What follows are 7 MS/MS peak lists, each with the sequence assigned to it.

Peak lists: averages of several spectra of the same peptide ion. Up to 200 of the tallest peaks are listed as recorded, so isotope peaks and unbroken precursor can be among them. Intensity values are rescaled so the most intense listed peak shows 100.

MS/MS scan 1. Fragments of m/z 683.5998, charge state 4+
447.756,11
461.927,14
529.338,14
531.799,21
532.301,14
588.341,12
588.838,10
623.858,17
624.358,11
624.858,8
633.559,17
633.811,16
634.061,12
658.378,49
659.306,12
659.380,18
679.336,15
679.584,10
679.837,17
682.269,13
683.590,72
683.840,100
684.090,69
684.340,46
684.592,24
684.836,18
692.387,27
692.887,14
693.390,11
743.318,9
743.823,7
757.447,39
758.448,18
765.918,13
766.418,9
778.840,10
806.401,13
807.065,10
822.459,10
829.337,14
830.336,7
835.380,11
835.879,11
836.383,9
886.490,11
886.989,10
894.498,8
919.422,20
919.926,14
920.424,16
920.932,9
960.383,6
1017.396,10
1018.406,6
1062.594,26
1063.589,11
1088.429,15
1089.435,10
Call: SLNHDDFMGALFHALPAHVEQLLR
Posterior probability: 0.99
Annotated peaks:
* 529.338 = y4
* 658.378 = y5
* 757.447 = y6
* 894.498 = y7
* 447.756 = y7^2+
* 1062.594 = y9
* 531.799 = y9^2+
* 588.341 = y10^2+
* 623.858 = y11^2+
* 692.387 = y12^2+
* 461.927 = y12^3+
* 765.918 = y13^2+
* 822.459 = y14^2+
* 886.490 = y16^2+
* 806.401 = y21^3+
* 633.559 = y22^4+
* 829.337 = b7
* 960.383 = b8
* 1017.396 = b9
* 1088.429 = b10
* 743.318 = b13^2+
* 778.840 = b14^2+
* 835.380 = b15^2+
* 919.422 = b17^2+
* 679.336 = precursor-17^4+
* 683.590 = precursor^4+
* 532.301 = y9^2+ isotope
* 588.838 = y10^2+ isotope
* 624.358 = y11^2+ isotope
* 624.858 = y11^2+ 2nd isotope
* 633.811 = y22^4+ isotope
* 634.061 = y22^4+ 2nd isotope
* 659.380 = y5 isotope
* 679.584 = precursor-17^4+ isotope
* 679.837 = precursor-17^4+ 2nd isotope
* 683.840 = precursor^4+ isotope
* 684.090 = precursor^4+ 2nd isotope
* 684.340 = precursor^4+ 3rd isotope
* 692.887 = y12^2+ isotope
* 693.390 = y12^2+ 2nd isotope
* 743.823 = b13^2+ isotope
* 758.448 = y6 isotope
* 766.418 = y13^2+ isotope
* 830.336 = b7 isotope
* 835.879 = b15^2+ isotope
* 836.383 = b15^2+ 2nd isotope
* 886.989 = y16^2+ isotope
* 919.926 = b17^2+ isotope
* 920.424 = b17^2+ 2nd isotope
* 920.932 = b17^2+ 3rd isotope
* 1018.406 = b9 isotope
* 1063.589 = y9 isotope
* 1089.435 = b10 isotope

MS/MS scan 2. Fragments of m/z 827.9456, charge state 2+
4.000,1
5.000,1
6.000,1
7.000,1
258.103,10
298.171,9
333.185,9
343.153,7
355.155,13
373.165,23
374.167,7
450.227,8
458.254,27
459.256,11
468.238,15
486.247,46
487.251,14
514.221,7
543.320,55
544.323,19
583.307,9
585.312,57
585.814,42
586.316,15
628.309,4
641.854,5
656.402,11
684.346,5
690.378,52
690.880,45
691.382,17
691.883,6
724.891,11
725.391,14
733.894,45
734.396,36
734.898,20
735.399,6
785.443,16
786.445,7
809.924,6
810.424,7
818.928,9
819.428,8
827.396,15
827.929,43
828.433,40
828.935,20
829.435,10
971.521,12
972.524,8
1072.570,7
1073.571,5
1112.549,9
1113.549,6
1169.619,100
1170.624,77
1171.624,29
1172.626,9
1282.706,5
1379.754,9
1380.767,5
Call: STSPIPTWEIPIWK
Posterior probability: 0.99
Annotated peaks:
* 333.185 = y2
* 543.320 = y4
* 656.402 = y5
* 785.443 = y6
* 971.521 = y7
* 1072.570 = y8
* 1169.619 = y9
* 585.312 = y9^2+
* 1282.706 = y10
* 641.854 = y10^2+
* 1379.754 = y11
* 690.378 = y11^2+
* 733.894 = y12^2+
* 373.165 = b4
* 486.247 = b5
* 684.346 = b7
* 1112.549 = b10
* 724.891 = y12-18^2+
* 258.103 = b3-18
* 355.155 = b4-18
* 468.238 = b5-18
* 458.254 = a5
* 818.928 = precursor-18^2+
* 827.929 = precursor^2+
* 298.171 = internal SPI
* 514.221 = internal PTWE
* 374.167 = b4 isotope
* 459.256 = a5 isotope
* 487.251 = b5 isotope
* 544.323 = y4 isotope
* 585.814 = y9^2+ isotope
* 586.316 = y9^2+ 2nd isotope
* 690.880 = y11^2+ isotope
* 691.382 = y11^2+ 2nd isotope
* 691.883 = y11^2+ 3rd isotope
* 725.391 = y12-18^2+ isotope
* 734.396 = y12^2+ isotope
* 734.898 = y12^2+ 2nd isotope
* 735.399 = y12^2+ 3rd isotope
* 786.445 = y6 isotope
* 819.428 = precursor-18^2+ isotope
* 828.433 = precursor^2+ isotope
* 828.935 = precursor^2+ 2nd isotope
* 829.435 = precursor^2+ 3rd isotope
* 972.524 = y7 isotope
* 1073.571 = y8 isotope
* 1113.549 = b10 isotope
* 1170.624 = y9 isotope
* 1171.624 = y9 2nd isotope
* 1172.626 = y9 3rd isotope
* 1380.767 = y11 isotope

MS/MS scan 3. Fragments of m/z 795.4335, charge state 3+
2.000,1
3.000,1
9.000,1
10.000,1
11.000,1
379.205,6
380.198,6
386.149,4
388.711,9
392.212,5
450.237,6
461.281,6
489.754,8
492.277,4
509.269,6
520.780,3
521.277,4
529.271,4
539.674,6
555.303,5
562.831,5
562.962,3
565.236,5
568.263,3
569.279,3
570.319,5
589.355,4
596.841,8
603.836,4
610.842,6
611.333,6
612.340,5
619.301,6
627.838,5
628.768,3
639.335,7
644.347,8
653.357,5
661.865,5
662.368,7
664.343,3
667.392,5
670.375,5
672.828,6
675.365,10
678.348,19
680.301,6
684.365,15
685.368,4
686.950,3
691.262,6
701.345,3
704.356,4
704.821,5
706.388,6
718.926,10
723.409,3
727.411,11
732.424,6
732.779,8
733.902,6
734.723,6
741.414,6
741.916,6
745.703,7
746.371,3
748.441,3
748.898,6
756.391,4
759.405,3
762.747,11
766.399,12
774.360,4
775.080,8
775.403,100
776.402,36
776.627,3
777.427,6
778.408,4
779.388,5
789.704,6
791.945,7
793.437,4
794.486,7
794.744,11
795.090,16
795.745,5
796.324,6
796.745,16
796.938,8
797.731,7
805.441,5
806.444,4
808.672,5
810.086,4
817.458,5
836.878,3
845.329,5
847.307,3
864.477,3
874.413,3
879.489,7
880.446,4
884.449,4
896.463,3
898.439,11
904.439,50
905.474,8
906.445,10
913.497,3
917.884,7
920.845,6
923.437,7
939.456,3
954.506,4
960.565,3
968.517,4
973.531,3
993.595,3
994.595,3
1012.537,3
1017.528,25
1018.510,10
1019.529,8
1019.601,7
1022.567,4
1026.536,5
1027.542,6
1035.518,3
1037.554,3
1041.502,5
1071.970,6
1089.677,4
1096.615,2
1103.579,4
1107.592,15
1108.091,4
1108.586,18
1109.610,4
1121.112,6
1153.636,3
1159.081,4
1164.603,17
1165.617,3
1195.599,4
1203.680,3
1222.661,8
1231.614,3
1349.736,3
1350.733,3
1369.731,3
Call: SLKPPDGALLDLFLEPDLAFGR
Posterior probability: 0.90
Annotated peaks:
* 379.205 = y3
* 450.237 = y4
* 678.348 = y6
* 775.403 = y7
* 904.439 = y8
* 1017.528 = y9
* 509.269 = y9^2+
* 1164.603 = y10
* 639.335 = y11^2+
* 766.399 = b8
* 879.489 = b9
* 1107.592 = b11
* 610.842 = b12^2+
* 684.365 = b13^2+
* 805.441 = b15^2+
* 1019.529 = y19-18^2+
* 1203.680 = b12-17
* 1349.736 = b13-18
* 1350.733 = b13-17
* 675.365 = b13-18^2+
* 732.424 = b14-17^2+
* 611.333 = b12^2+ isotope
* 776.402 = y7 isotope
* 1108.586 = b11 isotope
* 1165.617 = y10 isotope

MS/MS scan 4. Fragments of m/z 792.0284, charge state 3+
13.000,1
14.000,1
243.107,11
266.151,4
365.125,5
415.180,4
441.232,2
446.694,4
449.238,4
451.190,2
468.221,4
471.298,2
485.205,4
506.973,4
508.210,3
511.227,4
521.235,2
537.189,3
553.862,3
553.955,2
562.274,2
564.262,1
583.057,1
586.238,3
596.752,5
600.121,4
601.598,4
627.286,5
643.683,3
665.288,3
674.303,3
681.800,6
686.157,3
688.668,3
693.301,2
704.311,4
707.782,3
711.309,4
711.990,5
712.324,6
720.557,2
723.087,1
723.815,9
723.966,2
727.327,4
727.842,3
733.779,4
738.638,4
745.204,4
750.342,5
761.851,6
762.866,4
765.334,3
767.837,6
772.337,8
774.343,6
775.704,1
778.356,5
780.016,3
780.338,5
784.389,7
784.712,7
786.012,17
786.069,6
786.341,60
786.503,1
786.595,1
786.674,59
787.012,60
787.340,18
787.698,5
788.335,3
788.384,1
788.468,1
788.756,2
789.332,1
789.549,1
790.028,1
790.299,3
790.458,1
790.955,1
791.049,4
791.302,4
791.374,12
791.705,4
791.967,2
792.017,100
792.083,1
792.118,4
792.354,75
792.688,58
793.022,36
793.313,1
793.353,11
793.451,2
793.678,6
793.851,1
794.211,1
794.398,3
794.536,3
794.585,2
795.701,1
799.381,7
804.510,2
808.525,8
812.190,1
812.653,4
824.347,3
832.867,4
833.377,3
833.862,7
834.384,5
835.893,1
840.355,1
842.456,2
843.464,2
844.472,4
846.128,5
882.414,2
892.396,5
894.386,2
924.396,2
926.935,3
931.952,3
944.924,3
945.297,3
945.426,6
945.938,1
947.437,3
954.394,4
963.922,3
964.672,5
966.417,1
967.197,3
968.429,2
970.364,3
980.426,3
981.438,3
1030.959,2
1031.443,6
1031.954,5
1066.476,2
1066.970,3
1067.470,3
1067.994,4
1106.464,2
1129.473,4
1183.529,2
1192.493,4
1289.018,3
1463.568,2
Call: QNATASHPDFLSHGAEFDHHR
Posterior probability: 0.90
Annotated peaks:
* 449.238 = y3
* 564.262 = y4
* 711.309 = y5
* 840.355 = y6
* 968.429 = y8
* 1192.493 = y10
* 596.752 = y10^2+
* 832.867 = y14^2+
* 944.924 = y16^2+
* 980.426 = y17^2+
* 1030.959 = y18^2+
* 1066.476 = y19^2+
* 243.107 = b2
* 415.180 = b4
* 767.837 = b15^2+
* 894.386 = y7-17
* 824.347 = y14-17^2+
* 892.396 = y15-18^2+
* 468.221 = b5-18
* 693.301 = b7-17
* 723.815 = b14-17^2+
* 954.394 = b18-18^2+
* 786.012 = precursor-18^3+
* 786.341 = precursor-17^3+
* 792.017 = precursor^3+
* 786.674 = precursor-17^3+ isotope
* 787.012 = precursor-17^3+ 2nd isotope
* 787.340 = precursor-17^3+ 3rd isotope
* 792.354 = precursor^3+ isotope
* 792.688 = precursor^3+ 2nd isotope
* 793.022 = precursor^3+ 3rd isotope
* 833.377 = y14^2+ isotope
* 1066.970 = y19^2+ isotope
* 1067.470 = y19^2+ 2nd isotope

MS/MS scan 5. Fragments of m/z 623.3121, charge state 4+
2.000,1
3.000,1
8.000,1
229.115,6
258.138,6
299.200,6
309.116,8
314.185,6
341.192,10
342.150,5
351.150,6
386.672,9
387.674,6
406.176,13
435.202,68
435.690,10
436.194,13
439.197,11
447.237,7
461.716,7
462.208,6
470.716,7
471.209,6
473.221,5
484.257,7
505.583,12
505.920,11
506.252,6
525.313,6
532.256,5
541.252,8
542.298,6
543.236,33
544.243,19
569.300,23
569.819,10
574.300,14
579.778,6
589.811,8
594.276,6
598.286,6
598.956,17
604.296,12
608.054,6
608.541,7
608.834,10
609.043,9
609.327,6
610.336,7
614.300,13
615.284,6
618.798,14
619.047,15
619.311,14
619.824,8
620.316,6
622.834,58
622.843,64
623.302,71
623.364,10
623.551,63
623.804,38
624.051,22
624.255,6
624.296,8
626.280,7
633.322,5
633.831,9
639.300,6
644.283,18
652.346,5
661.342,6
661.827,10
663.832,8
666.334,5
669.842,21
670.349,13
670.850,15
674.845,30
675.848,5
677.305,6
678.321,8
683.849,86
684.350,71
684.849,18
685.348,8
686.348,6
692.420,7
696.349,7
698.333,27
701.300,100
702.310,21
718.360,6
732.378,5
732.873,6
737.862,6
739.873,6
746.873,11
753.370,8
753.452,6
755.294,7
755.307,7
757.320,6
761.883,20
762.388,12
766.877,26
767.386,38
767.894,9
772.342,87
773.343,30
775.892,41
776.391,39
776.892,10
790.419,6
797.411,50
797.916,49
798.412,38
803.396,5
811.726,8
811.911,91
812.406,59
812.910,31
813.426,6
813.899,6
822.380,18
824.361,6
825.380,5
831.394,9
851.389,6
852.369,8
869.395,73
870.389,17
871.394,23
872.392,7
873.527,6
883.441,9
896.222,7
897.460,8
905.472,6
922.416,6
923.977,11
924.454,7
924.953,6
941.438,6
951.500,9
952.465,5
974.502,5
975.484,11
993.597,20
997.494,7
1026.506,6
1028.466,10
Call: RPSLDELRPGSGTPSAPAGTHAC[+57.0215]R
Posterior probability: 0.99
Annotated peaks:
* 406.176 = y3
* 543.236 = y4
* 644.283 = y5
* 701.300 = y6
* 351.150 = y6^2+
* 772.342 = y7
* 386.672 = y7^2+
* 869.395 = y8
* 435.202 = y8^2+
* 470.716 = y9^2+
* 598.286 = y18^3+
* 341.192 = b3
* 569.300 = b5
* 698.333 = b6
* 484.257 = b8^2+
* 633.322 = b12^2+
* 683.849 = b13^2+
* 732.378 = b14^2+
* 775.892 = b15^2+
* 541.252 = b16^3+
* 923.977 = b19^2+
* 974.502 = b20^2+
* 626.280 = y5-18
* 342.150 = y6-18^2+
* 755.307 = y7-17
* 851.389 = y8-18
* 852.369 = y8-17
* 922.416 = y9-18
* 461.716 = y9-18^2+
* 462.208 = y9-17^2+
* 604.296 = y12-18^2+
* 831.394 = y17-18^2+
* 952.465 = y19-18^2+
* 674.845 = b13-18^2+
* 766.877 = b15-18^2+
* 767.386 = b15-17^2+
* 670.349 = a6
* 618.798 = precursor-18^4+
* 619.047 = precursor-17^4+
* 623.302 = precursor^4+
* 229.115 = internal LD
* 544.243 = y4 isotope
* 623.551 = precursor^4+ isotope
* 623.804 = precursor^4+ 2nd isotope
* 624.051 = precursor^4+ 3rd isotope
* 684.350 = b13^2+ isotope
* 684.849 = b13^2+ 2nd isotope
* 685.348 = b13^2+ 3rd isotope
* 702.310 = y6 isotope
* 732.873 = b14^2+ isotope
* 767.894 = b15-17^2+ isotope
* 773.343 = y7 isotope
* 776.391 = b15^2+ isotope
* 776.892 = b15^2+ 2nd isotope
* 870.389 = y8 isotope

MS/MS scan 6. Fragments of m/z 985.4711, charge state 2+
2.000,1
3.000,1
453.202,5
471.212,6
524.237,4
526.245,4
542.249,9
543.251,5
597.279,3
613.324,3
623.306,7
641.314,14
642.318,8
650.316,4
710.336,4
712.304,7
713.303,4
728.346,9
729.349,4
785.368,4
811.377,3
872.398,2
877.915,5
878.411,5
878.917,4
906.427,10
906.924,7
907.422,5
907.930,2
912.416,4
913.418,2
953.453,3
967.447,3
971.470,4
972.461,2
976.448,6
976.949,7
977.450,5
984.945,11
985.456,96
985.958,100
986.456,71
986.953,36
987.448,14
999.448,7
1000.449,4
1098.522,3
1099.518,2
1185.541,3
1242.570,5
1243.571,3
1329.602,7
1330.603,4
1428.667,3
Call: SAGPASAVSGSVSTVDASYEK
Posterior probability: 0.99
Annotated peaks:
* 526.245 = y4
* 597.279 = y5
* 712.304 = y6
* 811.377 = y7
* 912.416 = y8
* 999.448 = y9
* 1098.522 = y10
* 1185.541 = y11
* 1242.570 = y12
* 1329.602 = y13
* 1428.667 = y14
* 877.915 = y18^2+
* 906.427 = y19^2+
* 471.212 = b6
* 542.249 = b7
* 641.314 = b8
* 728.346 = b9
* 785.368 = b10
* 872.398 = b11
* 971.470 = b12
* 453.202 = b6-18
* 524.237 = b7-18
* 623.306 = b8-18
* 710.336 = b9-18
* 953.453 = b12-18
* 613.324 = a8
* 976.448 = precursor-18^2+
* 985.456 = precursor^2+
* 543.251 = b7 isotope
* 642.318 = b8 isotope
* 713.303 = y6 isotope
* 729.349 = b9 isotope
* 878.411 = y18^2+ isotope
* 878.917 = y18^2+ 2nd isotope
* 906.924 = y19^2+ isotope
* 907.422 = y19^2+ 2nd isotope
* 907.930 = y19^2+ 3rd isotope
* 913.418 = y8 isotope
* 972.461 = b12 isotope
* 976.949 = precursor-18^2+ isotope
* 977.450 = precursor-18^2+ 2nd isotope
* 985.958 = precursor^2+ isotope
* 986.456 = precursor^2+ 2nd isotope
* 986.953 = precursor^2+ 3rd isotope
* 1000.449 = y9 isotope
* 1099.518 = y10 isotope
* 1243.571 = y12 isotope
* 1330.603 = y13 isotope

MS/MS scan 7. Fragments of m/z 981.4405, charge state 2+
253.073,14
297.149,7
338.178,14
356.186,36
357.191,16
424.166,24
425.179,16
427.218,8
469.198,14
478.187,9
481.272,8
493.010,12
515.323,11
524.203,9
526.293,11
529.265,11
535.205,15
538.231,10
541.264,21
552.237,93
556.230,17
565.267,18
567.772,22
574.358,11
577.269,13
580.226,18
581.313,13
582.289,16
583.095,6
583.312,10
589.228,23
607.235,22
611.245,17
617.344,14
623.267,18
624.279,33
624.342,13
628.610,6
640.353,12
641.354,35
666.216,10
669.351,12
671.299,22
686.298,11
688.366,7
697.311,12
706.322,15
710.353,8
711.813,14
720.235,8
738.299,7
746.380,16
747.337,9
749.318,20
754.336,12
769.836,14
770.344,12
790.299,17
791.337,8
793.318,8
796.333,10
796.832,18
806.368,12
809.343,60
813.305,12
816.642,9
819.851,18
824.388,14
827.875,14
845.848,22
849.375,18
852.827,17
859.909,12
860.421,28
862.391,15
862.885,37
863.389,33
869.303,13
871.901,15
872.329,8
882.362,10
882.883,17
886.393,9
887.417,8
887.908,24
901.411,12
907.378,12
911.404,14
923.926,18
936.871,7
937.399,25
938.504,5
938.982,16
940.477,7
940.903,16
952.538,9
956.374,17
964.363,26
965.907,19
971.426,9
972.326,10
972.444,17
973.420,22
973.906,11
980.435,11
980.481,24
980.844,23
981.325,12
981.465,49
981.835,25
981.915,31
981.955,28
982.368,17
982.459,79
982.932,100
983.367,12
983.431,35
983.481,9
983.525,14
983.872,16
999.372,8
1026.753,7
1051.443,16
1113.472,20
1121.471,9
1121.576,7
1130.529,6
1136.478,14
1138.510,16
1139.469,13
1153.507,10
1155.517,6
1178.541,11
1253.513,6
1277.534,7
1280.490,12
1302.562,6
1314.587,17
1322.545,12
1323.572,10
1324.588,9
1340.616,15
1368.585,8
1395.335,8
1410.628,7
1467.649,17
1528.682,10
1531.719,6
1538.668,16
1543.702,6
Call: QVQPQQDSNQWAGANAGY
Posterior probability: 0.99
Annotated peaks:
* 552.237 = y6
* 623.267 = y7
* 809.343 = y8
* 937.399 = y9
* 1051.443 = y10
* 1253.513 = y12
* 356.186 = b3
* 824.388 = b7
* 911.404 = b8
* 1153.507 = b10
* 1410.628 = b12
* 1467.649 = b13
* 1538.668 = b14
* 478.187 = y5-17
* 535.205 = y6-17
* 338.178 = b3-18
* 806.368 = b7-18
* 1136.478 = b10-17
* 1322.545 = b11-17
* 469.198 = internal PQQD
* 556.230 = internal PQQDS
* 357.191 = b3 isotope

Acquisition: Biological source: Zea mays. Precursor fragmentation: CID.